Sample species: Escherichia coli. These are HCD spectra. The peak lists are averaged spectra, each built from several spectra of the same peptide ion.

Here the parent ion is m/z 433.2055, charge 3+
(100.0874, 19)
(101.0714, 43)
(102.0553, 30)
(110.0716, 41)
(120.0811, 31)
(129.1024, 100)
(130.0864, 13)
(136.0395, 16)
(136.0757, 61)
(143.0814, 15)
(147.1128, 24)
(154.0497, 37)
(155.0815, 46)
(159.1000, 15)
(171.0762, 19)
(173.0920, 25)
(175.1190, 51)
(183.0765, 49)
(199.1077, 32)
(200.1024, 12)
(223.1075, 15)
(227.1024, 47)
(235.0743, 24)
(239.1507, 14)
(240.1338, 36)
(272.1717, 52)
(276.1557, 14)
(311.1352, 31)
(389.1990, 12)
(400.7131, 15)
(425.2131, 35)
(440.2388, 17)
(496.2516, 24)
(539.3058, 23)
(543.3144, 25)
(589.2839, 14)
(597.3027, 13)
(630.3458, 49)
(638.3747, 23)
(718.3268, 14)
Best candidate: EAQK[+31.9898]PDTASYR
Probability correct: 0.90
Mods: dioxidation on K4 | Share of listed intensity explained: 31% | Cleavages seen: 4 of 10 | From protein: Phosphatidylserine decarboxylase proenzyme (psd, P0A8K1) | Residues the ladder does not order: E1-D6, S9-Y10
Ions assigned:
136.0757: immonium Y
175.1190: y1
183.0765: b2-H2O
101.0714: immonium Q
425.2131: y3
311.1352: b3-H2O
102.0553: a1
173.0920: a2
496.2516: y4
597.3027: y5